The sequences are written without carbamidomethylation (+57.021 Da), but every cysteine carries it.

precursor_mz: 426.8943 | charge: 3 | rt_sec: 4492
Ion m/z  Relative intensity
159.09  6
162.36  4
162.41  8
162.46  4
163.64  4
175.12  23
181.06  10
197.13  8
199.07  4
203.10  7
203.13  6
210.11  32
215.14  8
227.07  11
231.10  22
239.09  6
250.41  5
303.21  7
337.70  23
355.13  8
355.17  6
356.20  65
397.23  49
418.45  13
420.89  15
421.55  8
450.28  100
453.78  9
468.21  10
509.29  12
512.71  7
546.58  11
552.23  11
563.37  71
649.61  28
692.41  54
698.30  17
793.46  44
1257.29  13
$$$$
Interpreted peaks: 175.12 y1 +R, 303.21 y2 +K, 450.28 y3 +F, 563.37 y4 +I, 692.41 y5 +E, 793.46 y6 +T, 397.23 y6++, 453.78 y7++ +L, 337.70 y5-H2O++, 509.29 y8-H2O++, 227.07 b2-NH3, 355.13 b3-H2O, 468.21 b4-H2O, 698.30 b6-H2O, 420.89 p-H2O+++, 197.13 internal LT-H2O, 203.10 internal TE-CO, 215.14 internal LT, 231.10 internal TE
Peptide call: QDELTEIFKR
How sure: firm, 99%
Chemical formula: C56H91N15O19
Monoisotopic mass: 1277.6616 Da
Intensity explained: 66%
Order not shown by the fragments: Q1-E3

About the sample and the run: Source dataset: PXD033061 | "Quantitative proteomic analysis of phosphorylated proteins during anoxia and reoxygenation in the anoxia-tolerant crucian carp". organism=Carassius carassius. The sample: material: brain; extract: phosphopeptides (TiO2 enrichment). The proteins underwent trypsin digestion. Data were collected on Q Exactive.